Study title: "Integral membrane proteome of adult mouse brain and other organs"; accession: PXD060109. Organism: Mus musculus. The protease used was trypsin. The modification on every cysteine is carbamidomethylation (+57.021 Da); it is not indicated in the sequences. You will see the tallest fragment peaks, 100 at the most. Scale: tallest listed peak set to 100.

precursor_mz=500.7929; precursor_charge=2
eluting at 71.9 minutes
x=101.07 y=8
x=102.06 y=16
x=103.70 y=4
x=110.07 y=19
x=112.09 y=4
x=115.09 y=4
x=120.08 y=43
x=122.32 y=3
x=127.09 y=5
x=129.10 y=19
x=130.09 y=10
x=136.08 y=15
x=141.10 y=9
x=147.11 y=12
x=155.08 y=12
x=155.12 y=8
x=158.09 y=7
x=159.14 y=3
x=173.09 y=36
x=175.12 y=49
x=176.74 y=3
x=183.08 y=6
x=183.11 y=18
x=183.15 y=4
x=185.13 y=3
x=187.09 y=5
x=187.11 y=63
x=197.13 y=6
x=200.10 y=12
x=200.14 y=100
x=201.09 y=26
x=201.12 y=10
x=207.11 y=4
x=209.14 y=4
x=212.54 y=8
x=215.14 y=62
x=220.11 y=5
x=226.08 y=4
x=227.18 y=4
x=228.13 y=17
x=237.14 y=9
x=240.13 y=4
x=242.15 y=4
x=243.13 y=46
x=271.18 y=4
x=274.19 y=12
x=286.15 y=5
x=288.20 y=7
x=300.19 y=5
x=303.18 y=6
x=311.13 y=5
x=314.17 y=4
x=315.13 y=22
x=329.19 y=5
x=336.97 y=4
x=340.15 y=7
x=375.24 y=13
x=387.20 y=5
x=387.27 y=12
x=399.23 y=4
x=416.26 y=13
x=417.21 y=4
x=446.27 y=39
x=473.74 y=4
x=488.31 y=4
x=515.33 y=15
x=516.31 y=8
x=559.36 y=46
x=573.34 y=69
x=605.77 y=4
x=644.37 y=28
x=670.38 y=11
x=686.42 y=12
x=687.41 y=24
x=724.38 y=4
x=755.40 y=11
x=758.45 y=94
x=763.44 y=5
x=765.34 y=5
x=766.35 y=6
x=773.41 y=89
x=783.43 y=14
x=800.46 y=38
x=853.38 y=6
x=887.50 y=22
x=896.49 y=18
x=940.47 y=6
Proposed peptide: LEAQLASLR
Match probability: 0.99
Modified residues: none
Chemical formula: C43H77N13O14
Precursor error: -0.0 ppm
Explained intensity: 32%
Source protein: SUN domain-containing protein 2 (Sun2, Q8BJS4)
Position in protein: 428-436
Species: Mus musculus
Measured neutral mass: 999.571 Da
Residues whose order the peaks leave open: none
Labelled peaks: 758.45 y7; 215.14 a2; 175.12 y1; 243.13 b2; 559.36 y5; 446.27 y4; 687.41 y6; 887.50 y8; 102.06 immonium E; 375.24 y3; 670.38 y6-NH3; 101.07 immonium Q; 288.20 y2; 158.09 y1-NH3; 314.17 b3; 271.18 y2-NH3; 112.09 immonium R-NH3
Probable second peptide in the scan: AENLGEVLR, 2+, precursor 500.77. Ions: 201.09 b2; 315.13 b3; 387.27 y3; 516.31 y4; 573.34 y5; 686.42 y6; 800.46 y7